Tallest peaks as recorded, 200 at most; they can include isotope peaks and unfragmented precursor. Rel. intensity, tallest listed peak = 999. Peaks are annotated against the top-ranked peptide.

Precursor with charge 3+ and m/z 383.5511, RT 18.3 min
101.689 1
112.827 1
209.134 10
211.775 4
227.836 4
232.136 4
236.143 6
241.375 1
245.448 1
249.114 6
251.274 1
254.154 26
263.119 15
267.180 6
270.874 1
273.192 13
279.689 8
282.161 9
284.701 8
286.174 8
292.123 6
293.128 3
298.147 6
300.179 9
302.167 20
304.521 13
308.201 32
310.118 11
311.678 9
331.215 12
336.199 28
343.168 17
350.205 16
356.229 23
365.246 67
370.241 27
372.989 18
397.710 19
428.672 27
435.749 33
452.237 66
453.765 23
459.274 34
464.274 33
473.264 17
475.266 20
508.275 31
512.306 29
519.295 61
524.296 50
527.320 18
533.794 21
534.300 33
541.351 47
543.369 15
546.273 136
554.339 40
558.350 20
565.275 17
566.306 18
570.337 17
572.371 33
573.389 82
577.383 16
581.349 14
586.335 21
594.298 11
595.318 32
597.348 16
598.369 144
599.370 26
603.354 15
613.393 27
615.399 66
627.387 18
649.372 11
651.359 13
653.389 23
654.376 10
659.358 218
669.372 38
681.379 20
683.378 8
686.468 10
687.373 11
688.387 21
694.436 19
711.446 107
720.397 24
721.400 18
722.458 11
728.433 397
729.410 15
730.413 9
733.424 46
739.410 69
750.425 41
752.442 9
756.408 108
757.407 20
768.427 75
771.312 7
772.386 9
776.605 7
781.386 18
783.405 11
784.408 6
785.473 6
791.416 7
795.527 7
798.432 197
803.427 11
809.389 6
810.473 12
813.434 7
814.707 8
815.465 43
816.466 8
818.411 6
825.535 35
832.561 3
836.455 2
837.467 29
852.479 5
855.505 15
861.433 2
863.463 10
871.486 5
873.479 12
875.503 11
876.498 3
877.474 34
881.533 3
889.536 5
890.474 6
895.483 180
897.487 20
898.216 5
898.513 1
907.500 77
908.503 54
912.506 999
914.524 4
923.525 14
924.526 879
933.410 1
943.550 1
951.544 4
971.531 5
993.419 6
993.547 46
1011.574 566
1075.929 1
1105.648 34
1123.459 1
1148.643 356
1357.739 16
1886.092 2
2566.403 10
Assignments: y2 232.136 | y4 546.273 | y5 659.358 | y6 815.465 | y7 912.506 | y8 1011.574 | y3-17 343.168 | y6-17 798.432 | y7-17 895.483 | b4-17 473.264 | b5-17 586.335 | a2 209.134 | p 1148.643 | int. PRIWQ 681.379 | y6 M+1 816.466
Potential peptides:
  HVPRIWQGR [confident, 99%]
Chemical formula: C52H81N19O11 | Theoretical neutral mass: 1147.6363 Da | Error: -4.2 ppm | Explained intensity: 40% | Backbone bonds with an ion: 6 of 8 | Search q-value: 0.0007 | Taxon: Homo sapiens | Measured neutral mass: 1147.631 Da

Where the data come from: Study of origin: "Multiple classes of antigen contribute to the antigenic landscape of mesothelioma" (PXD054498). Organism(s): Homo sapiens. These peptides were analyzed without prior protease digestion. The data come from Bruker Daltonics timsTOF series.